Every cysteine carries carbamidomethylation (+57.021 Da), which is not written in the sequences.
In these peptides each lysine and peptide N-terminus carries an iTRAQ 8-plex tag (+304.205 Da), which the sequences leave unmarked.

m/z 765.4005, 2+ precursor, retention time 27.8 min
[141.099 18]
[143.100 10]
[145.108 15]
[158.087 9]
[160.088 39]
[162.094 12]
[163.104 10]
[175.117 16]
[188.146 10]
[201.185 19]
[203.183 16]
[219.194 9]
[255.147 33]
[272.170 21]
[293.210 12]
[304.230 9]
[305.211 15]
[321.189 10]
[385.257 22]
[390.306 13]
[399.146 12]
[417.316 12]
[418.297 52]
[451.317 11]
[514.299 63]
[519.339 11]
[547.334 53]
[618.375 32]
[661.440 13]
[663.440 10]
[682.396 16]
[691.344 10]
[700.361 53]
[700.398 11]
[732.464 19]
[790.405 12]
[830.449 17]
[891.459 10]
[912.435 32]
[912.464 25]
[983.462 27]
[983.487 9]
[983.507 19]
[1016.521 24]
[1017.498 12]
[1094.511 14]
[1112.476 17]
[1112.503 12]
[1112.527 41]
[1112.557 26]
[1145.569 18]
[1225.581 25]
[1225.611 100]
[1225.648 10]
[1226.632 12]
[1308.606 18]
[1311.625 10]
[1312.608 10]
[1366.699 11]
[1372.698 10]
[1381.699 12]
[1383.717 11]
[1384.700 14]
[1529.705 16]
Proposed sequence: LEAPDADELPR
Estimated probability: 0.90
Not ruled out: n/a
Molecular formula: C59[13C]7H108N17[15N]O23
Bonds covered: 8 of 10
Measured neutral mass: 1528.786 Da
Annotated peaks:
y(1): 175.117
y(2)-NH3: 255.147
y(2): 272.170
tag ion: 305.211
y(3): 385.257
a(1): 390.306
b(1): 418.297
y(4): 514.299
a(2): 519.339
b(2): 547.334
b(3): 618.375
y(6): 700.361
b(5): 830.449
y(8): 912.435
y(9): 983.487
b(7): 1016.521
y(10)-H2O: 1094.511
y(10): 1112.527
b(8): 1145.569

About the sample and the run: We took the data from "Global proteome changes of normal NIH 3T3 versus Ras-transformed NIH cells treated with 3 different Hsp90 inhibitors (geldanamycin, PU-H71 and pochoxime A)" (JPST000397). The biological source of the sample is Mus musculus. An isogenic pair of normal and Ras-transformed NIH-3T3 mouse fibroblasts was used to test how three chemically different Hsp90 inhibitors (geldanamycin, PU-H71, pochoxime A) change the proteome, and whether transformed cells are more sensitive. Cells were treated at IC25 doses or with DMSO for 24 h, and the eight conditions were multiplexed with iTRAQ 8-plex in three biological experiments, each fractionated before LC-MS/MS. Recorded for this sample: material: cultured fibroblast cells; time: 24 h treatment; medium: DMEM with 10% fetal bovine serum; mixed in run: normal NIH-3T3 and Ras-transformed NIH-3T3 cells treated with vehicle (DMSO), geldanamycin, PU-H71 or pochoxime A. enzyme=trypsin. The instrument was TripleTOF 5600.